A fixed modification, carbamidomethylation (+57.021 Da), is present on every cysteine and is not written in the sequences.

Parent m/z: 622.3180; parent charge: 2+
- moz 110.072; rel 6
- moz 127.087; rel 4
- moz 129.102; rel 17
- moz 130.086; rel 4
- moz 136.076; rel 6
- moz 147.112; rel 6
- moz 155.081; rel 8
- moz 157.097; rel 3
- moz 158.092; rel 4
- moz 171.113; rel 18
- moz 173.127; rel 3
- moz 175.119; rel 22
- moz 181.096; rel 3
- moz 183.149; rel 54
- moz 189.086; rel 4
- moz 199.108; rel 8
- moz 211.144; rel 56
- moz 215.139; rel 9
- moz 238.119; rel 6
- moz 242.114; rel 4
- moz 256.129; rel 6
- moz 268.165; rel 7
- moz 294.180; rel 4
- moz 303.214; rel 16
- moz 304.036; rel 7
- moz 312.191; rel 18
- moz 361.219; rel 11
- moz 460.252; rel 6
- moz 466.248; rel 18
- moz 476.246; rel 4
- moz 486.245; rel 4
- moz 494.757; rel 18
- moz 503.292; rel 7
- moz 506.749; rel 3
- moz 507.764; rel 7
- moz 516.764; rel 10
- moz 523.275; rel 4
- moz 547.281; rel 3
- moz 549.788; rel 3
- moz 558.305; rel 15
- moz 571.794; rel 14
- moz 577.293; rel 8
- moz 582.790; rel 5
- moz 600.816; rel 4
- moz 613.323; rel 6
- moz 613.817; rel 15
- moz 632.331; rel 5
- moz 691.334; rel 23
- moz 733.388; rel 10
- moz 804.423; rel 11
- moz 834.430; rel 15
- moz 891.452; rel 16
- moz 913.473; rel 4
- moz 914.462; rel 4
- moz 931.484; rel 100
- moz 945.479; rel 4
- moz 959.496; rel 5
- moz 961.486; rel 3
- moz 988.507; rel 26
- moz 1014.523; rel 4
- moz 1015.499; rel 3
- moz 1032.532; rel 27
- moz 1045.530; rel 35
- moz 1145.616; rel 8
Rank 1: TPGPSINTDSVR
ID confidence: 0.99
PTMs: none; Chemical formula: C51H86N16O20; Precursor error: +0.8 ppm; Backbone bonds with an ion: 10 of 11; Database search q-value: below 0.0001; From protein: Outer membrane protein (HCBAA847_1211, A0AAI8QH53); Location: 222-233; Order taken from the database: S10-V11
Peak identities:
y1-NH3	158.092
a2	171.113
y1	175.119
b2-H2O	181.096
b2	199.108
b3-H2O	238.119
int. GPS	242.114
b3	256.129
y3	361.219
y4	476.246
y9-NH3^2+	486.245
y9^2+	494.757
y11^2+	571.794
y5	577.293
y6	691.334
y7	804.423
y8	891.452
y9	988.507
y10	1045.530

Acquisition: Derived from Helicobacter cinaedi CCUG 18818 = ATCC BAA-847. Recorded for this sample: strain: ATCC BAA-847. Proteolysis was carried out with trypsin. Mass spectrometer used: Q Exactive HF.